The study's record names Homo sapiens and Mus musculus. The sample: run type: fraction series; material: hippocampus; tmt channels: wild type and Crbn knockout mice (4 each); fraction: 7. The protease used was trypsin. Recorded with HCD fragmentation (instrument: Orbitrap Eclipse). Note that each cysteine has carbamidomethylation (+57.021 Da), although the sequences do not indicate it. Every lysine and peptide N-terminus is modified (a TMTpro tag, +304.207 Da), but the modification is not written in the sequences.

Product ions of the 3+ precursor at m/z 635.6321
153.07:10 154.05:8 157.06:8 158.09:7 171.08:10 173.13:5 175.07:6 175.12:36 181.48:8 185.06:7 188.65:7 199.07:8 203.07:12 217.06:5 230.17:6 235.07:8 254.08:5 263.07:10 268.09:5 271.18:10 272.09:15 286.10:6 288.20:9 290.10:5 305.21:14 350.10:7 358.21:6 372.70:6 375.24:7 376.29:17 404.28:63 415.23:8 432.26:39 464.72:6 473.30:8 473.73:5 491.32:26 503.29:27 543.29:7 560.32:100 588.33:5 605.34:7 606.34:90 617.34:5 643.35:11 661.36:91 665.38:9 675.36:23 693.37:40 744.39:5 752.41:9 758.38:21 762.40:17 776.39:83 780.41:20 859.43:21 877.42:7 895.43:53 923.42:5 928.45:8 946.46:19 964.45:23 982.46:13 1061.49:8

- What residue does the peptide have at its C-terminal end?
  Arginine (R).

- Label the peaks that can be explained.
  internal SS-H2O 157.06
y1-NH3 158.09
internal SS 175.07
y1 175.12
internal SD-H2O 185.06
internal SD 203.07
internal SM(+15.99)-H2O 217.06
internal SM(+15.99) 235.07
internal M(+15.99)D 263.07
y2-NH3 271.18
internal SDS-H2O 272.09
y2 288.20
internal SDS 290.10
whole tag 305.21
internal DSM(+15.99) 350.10
y3-NH3 358.21
y3 375.24
a1 376.29
b1 404.28
y4-NH3 415.23
y4 432.26
b2-H2O 473.30
b2 491.32
y5 503.29
y6-NH3 543.29
y6 560.32
b3-H2O 588.33
b3 606.34
y7-H2O 643.35
y7 661.36
a4 665.38
b4-H2O 675.36
b4 693.37
a5 752.41
y8-H2O 758.38
b5-H2O 762.40
y8 776.39
b5 780.41
y9-CH4SO 859.43
b6-H2O 877.42
b6 895.43
y9 923.42
y10-CH4SO 946.46
b7-H2O 964.45
b7 982.46
y11-CH4SO 1061.49

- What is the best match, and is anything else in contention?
  VSDSSDSM(+15.99)DTGAGSIR
Estimated confidence: confident

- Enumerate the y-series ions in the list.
  y1, y2, y3, y4, y5, y6, y7, y8 and y9.

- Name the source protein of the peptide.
  ATPase inhibitor, mitochondrial (Atp5if1, O35143, Mus musculus), residues 26 to 41.

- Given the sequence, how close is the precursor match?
  The deviation from the calculated m/z of 635.6324 is -0.5 ppm.